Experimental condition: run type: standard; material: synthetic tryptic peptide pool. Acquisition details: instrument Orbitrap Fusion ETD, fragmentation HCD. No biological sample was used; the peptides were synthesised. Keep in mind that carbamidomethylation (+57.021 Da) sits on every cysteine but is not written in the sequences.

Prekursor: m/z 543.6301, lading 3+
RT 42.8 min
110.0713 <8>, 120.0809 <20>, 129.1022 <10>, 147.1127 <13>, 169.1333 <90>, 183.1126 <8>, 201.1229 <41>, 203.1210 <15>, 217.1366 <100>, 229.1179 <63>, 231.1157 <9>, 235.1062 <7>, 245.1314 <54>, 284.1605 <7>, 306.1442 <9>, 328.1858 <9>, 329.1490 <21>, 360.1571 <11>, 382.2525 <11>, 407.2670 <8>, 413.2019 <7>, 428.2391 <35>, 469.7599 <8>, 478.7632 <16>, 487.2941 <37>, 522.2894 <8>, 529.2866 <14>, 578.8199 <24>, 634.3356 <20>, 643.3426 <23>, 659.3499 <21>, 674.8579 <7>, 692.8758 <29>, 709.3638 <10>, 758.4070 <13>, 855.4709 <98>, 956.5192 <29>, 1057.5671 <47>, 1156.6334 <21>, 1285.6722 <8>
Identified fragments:
147.1127 → y1
407.2670 → y3
522.2894 → y4
659.3499 → y5
855.4709 → y7
428.2391 → y7 2+
956.5192 → y8
478.7632 → y8 2+
1057.5671 → y9
529.2866 → y9 2+
1156.6334 → y10
578.8199 → y10 2+
1285.6722 → y11
643.3426 → y11 2+
692.8758 → y12 2+
245.1314 → b2
129.1022 → y1-H2O
469.7599 → y8-H2O 2+
634.3356 → y11-H2O 2+
217.1366 → a2
183.1126 → int VT-H2O
201.1229 → int VT
203.1210 → int MV-CO
229.1179 → int VE
231.1157 → int MV
328.1858 → int VEV
360.1571 → int MVE
709.3638 → int PVHDFL
110.0713 → imm. H
120.0809 → imm. F
Assignment: LMVEVTTPVHDFLK [very strong, 99%]
PTMs: none
Theoretical neutral mass: 1627.8644 Da
Precursor mass error: +2.5 ppm
Bond coverage: 10 of 13
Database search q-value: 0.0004
Precursor neutral mass: 1627.868 Da
Termini: one end was not made by the enzyme
Stretches of unproven order: L1-M2, P8-V9, F12-L13